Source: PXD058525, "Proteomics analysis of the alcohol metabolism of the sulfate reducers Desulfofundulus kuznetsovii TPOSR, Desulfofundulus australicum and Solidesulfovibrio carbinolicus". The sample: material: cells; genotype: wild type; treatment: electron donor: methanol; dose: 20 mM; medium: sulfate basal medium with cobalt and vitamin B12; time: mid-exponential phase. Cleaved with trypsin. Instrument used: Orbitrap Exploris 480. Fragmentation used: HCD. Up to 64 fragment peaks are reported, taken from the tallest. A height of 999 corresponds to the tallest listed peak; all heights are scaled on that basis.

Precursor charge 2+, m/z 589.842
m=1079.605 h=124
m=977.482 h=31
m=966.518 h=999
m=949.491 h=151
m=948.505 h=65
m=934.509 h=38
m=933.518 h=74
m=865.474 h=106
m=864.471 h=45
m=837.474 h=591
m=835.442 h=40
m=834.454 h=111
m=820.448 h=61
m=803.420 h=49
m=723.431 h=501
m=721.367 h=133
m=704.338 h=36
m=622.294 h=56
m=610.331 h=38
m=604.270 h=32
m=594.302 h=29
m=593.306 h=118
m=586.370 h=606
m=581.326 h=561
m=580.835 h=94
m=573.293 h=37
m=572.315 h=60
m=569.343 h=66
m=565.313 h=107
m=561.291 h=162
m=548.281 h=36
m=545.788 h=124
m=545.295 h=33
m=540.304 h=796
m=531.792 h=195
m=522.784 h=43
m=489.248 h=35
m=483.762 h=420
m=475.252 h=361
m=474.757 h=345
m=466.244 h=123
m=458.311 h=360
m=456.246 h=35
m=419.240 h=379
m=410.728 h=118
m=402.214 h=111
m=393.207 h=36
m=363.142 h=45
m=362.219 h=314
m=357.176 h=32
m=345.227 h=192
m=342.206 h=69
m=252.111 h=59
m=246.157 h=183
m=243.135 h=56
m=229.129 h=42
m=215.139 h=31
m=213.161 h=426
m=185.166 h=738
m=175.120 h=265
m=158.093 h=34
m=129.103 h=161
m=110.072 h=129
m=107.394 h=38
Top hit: VLENHQLVAR, 0.99
PTMs: none
Calculated mass: 1177.6568 Da
Explained intensity: 87%
Cleavages seen: 9 of 9
From protein: Large ribosomal subunit protein bL17 (rplQ, A0A4P6HNR9)
Peaks accounted for:
966.518,y8
540.304,y9++
185.166,a2
586.370,y5
837.474,y7
581.326,prec-NH3++
723.431,y6
213.161,b2
483.762,y8++
419.240,y7++
475.252,y8-NH3++
458.311,y4
474.757,y8-H2O++
362.219,y6++
175.120,y1
531.792,y9-NH3++
345.227,y3
246.157,y2
949.491,y8-NH3
721.367,b6
110.072,H immonium
1079.605,y9
593.306,b5
410.728,y7-NH3++
834.454,b7
565.313,a5
580.835,prec-H2O++
933.518,b8
342.206,b3
569.343,y5-NH3
948.505,y8-H2O
820.448,y7-NH3
252.111,internal NH
243.135,internal LE
229.129,y2-NH3
704.338,b6-NH3
456.246,b4
158.093,y1-NH3
357.176,internal LEN
215.139,internal LE-CO